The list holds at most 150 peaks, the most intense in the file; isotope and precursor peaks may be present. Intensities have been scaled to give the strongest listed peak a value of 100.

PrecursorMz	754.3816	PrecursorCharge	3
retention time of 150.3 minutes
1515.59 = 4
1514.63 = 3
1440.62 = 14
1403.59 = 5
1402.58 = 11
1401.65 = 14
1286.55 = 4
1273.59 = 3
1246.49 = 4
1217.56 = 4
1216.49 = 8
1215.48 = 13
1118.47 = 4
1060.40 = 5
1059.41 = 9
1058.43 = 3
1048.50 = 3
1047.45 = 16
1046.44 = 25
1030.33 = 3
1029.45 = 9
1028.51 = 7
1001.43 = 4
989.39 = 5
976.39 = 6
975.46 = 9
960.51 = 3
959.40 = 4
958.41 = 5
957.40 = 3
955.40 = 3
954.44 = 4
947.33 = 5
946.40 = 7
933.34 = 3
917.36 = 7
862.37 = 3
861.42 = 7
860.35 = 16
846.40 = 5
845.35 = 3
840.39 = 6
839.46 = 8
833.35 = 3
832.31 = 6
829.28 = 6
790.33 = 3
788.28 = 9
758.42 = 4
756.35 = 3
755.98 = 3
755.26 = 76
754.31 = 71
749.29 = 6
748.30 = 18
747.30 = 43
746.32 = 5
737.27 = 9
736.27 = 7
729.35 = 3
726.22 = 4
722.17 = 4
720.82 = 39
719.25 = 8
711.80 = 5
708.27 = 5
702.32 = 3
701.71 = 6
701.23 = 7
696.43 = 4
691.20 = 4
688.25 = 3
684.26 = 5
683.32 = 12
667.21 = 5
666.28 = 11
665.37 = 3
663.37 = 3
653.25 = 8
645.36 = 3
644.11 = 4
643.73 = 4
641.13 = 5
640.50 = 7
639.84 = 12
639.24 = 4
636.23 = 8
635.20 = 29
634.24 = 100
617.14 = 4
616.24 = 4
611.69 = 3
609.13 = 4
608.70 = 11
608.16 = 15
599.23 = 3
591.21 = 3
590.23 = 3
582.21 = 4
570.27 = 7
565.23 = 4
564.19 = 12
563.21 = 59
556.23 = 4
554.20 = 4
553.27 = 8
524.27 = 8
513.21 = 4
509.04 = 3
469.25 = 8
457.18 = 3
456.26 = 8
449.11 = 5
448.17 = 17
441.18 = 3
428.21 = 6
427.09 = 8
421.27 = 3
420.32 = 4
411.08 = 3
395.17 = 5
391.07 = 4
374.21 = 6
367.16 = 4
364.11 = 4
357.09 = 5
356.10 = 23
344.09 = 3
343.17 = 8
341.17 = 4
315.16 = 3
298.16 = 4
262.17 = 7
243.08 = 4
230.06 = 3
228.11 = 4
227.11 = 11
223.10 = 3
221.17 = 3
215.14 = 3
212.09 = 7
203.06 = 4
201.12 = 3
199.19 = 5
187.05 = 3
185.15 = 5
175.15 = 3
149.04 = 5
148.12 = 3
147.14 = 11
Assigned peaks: 175.15 is y1 | 212.09 is b3-H2O | 230.06 is b3 | 262.17 is y2 | 343.17 is b4 | 391.07 is y3 | 448.17 is y4 | 449.11 is y4 M+1 | 456.26 is b5 | 457.18 is b5 M+1 | 524.27 is b10++ | 553.27 is b6-NH3 | 554.20 is b6-NH3 M+1 | 563.21 is y5 | 564.19 is y5 M+1 | 570.27 is b6 | 608.16 is y11++ | 616.24 is y6-H2O | 634.24 is y6 | 635.20 is y6 M+1 | 643.73 is y12++ | 665.37 is b7-H2O | 666.28 is b7-NH3 | 667.21 is b7-NH3 M+1 | 683.32 is b7 | 684.26 is b7 M+1 | 708.27 is y13++ | 747.30 is y7 | 748.30 is y7 M+1 | 860.35 is y8 | 861.42 is y8 M+1 | 957.40 is b9-H2O | 958.41 is b9-NH3 | 975.46 is b9 | 976.39 is b9 M+1 | 989.39 is y9 | 1029.45 is b10-NH3 | 1030.33 is b10-NH3 M+1 | 1046.44 is b10 | 1047.45 is b10 M+1 | 1118.47 is y10 | 1215.48 is y11 | 1216.49 is y11 M+1 | 1286.55 is y12 | 1401.65 is b13 | 1402.58 is b13 M+1 | 1514.63 is b14
Top candidate: ASALLNLYEAPEELLAN(deam)GESR (almost certain)
Theoretical neutral mass: 2260.1223 Da | Mass error: +0.3 ppm | Bonds covered: 18 of 20 | Source protein: Embryonal Fyn-associated substrate (Efs, Q64355) | Protein's organism: Mus musculus | Neutral mass: 2260.123 Da | Order not fixed by the main ion series: A1-A3

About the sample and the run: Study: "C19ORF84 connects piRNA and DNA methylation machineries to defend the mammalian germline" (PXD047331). Organism(s): Mus musculus. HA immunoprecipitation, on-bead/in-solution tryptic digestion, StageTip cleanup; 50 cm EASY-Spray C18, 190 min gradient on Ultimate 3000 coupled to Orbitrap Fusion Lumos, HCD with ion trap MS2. Digested with trypsin. Which instrument and fragmentation? Orbitrap Fusion Lumos and HCD. Low-resolution MS/MS; allow 0.5 m/z on fragment masses.